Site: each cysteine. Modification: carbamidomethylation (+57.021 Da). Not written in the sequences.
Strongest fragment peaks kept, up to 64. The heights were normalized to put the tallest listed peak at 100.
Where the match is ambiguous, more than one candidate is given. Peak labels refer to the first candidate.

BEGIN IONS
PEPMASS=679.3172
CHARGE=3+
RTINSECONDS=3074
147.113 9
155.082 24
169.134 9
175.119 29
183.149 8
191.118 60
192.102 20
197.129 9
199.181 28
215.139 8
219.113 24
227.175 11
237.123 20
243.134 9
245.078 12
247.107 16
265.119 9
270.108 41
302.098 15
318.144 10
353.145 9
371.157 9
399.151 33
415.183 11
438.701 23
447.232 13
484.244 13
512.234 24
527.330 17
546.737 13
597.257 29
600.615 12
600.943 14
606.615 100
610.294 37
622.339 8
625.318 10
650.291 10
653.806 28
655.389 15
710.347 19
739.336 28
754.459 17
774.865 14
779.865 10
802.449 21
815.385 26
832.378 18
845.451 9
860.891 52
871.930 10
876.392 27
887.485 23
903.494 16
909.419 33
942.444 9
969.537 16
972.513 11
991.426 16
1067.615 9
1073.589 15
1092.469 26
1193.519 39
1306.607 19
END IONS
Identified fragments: y(16) 3+ 606.615; a(2) 191.118; y(15) 2+ 860.891; int(PGD) 270.108; y(10) 1193.519; y(5) 610.294; y(16) 2+ 909.419; int(PGDE) 399.151; y(1) 175.119; y(10) 2+ 597.257; y(6) 739.336; int(LL-CO) 199.181; y(11) 2+ 653.806; y(7) 876.392; y(9) 1092.469; b(2) 219.113; int(PG) 155.082; int(PGDEL) 512.234; y(7) 2+ 438.701; y(11) 1306.607; y(12) 2+ 710.347; y(14) 2+ 832.378; y(8) 991.426; int(GDE) 302.098; y(13) 2+ 774.865; y(4) 447.232; y(9) 2+ 546.737; int(DE) 245.078; int(LL) 227.175; int(GDEL) 415.183; int(PGDELL) 625.318; int(LT-H2O) 197.129; int(EL) 243.134; int(LT) 215.139
Leading candidate: FAPGDELLTTDHEYNASR (99%)
Modified residues: none
Elemental formula: C88H130N24O32
Monoisotopic mass: 2034.9283 Da
Bond coverage: 14 of 17
Observed mass: 2034.930 Da
Stretches of unproven order: F1-A2, N15-S17
Probably co-isolated: YTAAQLEGHEAIVQGPVVR, charge 3, m/z 680.03; its peaks: b(2) 265.119; y(5) 527.330; y(6) 655.389; y(7) 754.459; y(10) 1067.615

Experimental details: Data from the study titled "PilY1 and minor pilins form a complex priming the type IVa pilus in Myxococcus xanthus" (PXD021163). Sample species: Myxococcus xanthus DK 1622. Recorded for this sample: strain: DK1622 derivative. Protein digestion was performed with trypsin. Instrument: Q Exactive.